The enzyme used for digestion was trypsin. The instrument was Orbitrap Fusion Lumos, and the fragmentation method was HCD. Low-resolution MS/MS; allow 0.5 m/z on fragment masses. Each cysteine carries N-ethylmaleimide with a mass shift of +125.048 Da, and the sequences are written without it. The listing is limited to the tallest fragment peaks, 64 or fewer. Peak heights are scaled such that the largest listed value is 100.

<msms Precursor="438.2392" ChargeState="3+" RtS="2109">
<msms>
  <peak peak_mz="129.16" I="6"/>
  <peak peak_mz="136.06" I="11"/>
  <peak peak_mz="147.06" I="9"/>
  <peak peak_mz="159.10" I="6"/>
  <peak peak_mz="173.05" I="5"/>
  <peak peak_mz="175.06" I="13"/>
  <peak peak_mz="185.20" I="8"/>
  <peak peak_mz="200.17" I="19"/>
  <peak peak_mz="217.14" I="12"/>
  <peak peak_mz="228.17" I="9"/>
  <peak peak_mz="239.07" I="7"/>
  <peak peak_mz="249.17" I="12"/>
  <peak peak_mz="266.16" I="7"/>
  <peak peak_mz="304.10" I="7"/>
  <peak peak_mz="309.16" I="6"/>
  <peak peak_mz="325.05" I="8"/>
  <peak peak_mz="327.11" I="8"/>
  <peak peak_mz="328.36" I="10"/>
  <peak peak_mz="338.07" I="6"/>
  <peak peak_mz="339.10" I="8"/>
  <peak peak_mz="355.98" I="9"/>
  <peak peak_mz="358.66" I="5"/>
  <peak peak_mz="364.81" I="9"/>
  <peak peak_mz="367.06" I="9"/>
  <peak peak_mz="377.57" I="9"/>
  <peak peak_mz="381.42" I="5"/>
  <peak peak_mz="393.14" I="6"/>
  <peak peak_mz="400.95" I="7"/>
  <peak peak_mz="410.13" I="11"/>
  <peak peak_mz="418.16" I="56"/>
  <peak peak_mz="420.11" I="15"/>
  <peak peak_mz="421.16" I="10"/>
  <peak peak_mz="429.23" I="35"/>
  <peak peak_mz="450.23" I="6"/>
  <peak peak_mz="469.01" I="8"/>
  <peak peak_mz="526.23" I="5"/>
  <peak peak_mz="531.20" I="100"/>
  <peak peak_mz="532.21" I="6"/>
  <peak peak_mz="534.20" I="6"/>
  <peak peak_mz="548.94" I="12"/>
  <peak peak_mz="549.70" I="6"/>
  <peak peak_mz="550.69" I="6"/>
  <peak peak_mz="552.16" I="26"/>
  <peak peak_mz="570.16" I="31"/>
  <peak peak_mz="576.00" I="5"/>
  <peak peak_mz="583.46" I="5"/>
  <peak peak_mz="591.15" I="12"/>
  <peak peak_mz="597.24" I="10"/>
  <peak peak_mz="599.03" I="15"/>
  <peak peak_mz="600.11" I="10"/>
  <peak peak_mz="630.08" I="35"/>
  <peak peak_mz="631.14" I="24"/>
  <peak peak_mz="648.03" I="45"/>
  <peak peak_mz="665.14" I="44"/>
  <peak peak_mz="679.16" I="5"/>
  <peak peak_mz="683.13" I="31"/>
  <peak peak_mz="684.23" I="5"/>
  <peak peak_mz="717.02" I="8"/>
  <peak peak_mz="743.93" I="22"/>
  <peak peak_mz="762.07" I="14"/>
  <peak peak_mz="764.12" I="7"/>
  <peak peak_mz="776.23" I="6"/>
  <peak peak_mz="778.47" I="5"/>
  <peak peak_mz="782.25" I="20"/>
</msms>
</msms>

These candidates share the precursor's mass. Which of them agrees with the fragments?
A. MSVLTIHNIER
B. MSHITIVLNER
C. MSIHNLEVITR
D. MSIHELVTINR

The answer is MSHITIVLNER, option B.

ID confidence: almost certain, 99%
Fragment assignments:
175.06	y(1)
266.16	y(4)²⁺
304.10	y(2)
338.07	b(3)-H2O
355.98	b(3)
418.16	y(3)
469.01	b(4)
531.20	y(4)
532.21	y(4) isotope
552.16	b(5)-H2O
570.16	b(5) or b(10)²⁺
591.15	y(10)²⁺
630.08	y(5)
683.13	b(6)
684.23	b(6) isotope
782.25	b(7)